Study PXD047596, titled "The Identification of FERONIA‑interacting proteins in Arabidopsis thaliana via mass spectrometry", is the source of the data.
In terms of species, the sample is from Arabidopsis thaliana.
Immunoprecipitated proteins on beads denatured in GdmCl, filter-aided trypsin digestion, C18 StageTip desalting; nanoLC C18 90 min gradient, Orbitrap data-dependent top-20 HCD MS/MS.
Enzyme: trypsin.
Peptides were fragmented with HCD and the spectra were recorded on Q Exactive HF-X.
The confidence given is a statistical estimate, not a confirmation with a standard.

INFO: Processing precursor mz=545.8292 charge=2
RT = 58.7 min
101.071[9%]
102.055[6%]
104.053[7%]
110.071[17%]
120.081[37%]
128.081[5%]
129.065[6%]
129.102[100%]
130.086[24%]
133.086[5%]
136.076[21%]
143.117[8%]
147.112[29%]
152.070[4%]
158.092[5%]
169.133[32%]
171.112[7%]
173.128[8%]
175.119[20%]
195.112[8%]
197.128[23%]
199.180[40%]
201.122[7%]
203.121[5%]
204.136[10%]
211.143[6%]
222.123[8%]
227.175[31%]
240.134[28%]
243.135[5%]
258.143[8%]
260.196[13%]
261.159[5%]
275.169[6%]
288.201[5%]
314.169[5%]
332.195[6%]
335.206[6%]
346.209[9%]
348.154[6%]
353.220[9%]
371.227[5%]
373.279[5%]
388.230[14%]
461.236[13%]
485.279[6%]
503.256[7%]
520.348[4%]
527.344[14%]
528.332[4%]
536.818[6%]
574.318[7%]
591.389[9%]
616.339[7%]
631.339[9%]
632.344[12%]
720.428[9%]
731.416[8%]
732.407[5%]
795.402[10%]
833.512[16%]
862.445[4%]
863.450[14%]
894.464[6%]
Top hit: EKLEAFLLK (confidence 99%)
Matched intensity: 43%
Order not shown by the fragments: E1-K2
Peak labels:
101.071[9%] (none)
102.055[6%] (a1)
104.053[7%] (none)
110.071[17%] (none)
120.081[37%] (imm F)
128.081[5%] (none)
129.065[6%] (none)
129.102[100%] (y1-18)
130.086[24%] (y1-17)
133.086[5%] (none)
136.076[21%] (none)
143.117[8%] (none)
147.112[29%] (y1)
152.070[4%] (none)
158.092[5%] (none)
169.133[32%] (none)
171.112[7%] (none)
173.128[8%] (none)
175.119[20%] (none)
195.112[8%] (none)
197.128[23%] (none)
199.180[40%] (none)
201.122[7%] (none)
203.121[5%] (none)
204.136[10%] (none)
211.143[6%] (none)
222.123[8%] (none)
227.175[31%] (none)
240.134[28%] (b2-18)
243.135[5%] (none)
258.143[8%] (b2)
260.196[13%] (y2)
261.159[5%] (none)
275.169[6%] (none)
288.201[5%] (none)
314.169[5%] (internal LEA)
332.195[6%] (internal AFL)
335.206[6%] (none)
346.209[9%] (none)
348.154[6%] (internal EAF)
353.220[9%] (b3-18)
371.227[5%] (b3)
373.279[5%] (y3)
388.230[14%] (none)
461.236[13%] (internal LEAF)
485.279[6%] (none)
503.256[7%] (none)
520.348[4%] (y4)
527.344[14%] (none)
528.332[4%] (none)
536.818[6%] (precursor-18^2)
574.318[7%] (none)
591.389[9%] (y5)
616.339[7%] (none)
631.339[9%] (none)
632.344[12%] (none)
720.428[9%] (y6)
731.416[8%] (none)
732.407[5%] (none)
795.402[10%] (none)
833.512[16%] (y7)
862.445[4%] (none)
863.450[14%] (none)
894.464[6%] (none)